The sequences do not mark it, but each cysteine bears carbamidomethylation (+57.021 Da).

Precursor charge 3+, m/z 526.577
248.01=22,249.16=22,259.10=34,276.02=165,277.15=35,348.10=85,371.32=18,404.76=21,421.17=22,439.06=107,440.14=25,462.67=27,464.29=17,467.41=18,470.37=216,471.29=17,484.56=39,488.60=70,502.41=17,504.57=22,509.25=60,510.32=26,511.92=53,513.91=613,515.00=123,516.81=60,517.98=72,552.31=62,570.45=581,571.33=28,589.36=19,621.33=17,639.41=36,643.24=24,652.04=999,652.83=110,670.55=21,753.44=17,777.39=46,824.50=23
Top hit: DCYLSGCTHPLVR
How sure: secure
PTMs: only the fixed ones | Chemical formula: C66H104N20O21S2 | Share of listed intensity explained: 72% | Protein: Uncharacterized protein (Tb07.22O10.540, Q57XM5) | Observed mass: 1576.709 Da
Assigned peaks:
  276.02 b2
  421.17 b3-18
  439.06 b3
  440.14 b3 13C
  470.37 y8^2+ or b8-18^2+
  484.56 y4
  513.91 y9^2+
  552.31 b4
  570.45 y10^2+
  639.41 b5
  652.04 y11^2+

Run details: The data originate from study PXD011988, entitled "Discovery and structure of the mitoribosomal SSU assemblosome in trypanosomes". The sample material stems from Trypanosoma brucei brucei TREU927. Affinity-purified small subunit assembly intermediate of the Trypanosoma brucei mitochondrial ribosome was analysed by LC-MS/MS to inventory mitoribosomal proteins and maturation factors. The inventory supported a cryo-EM structure. No comparison groups are designed. The proteins were cleaved with trypsin. Tandem mass spectra were obtained on LTQ Orbitrap Elite. Fragment masses are of low resolution, good to about 0.5 m/z.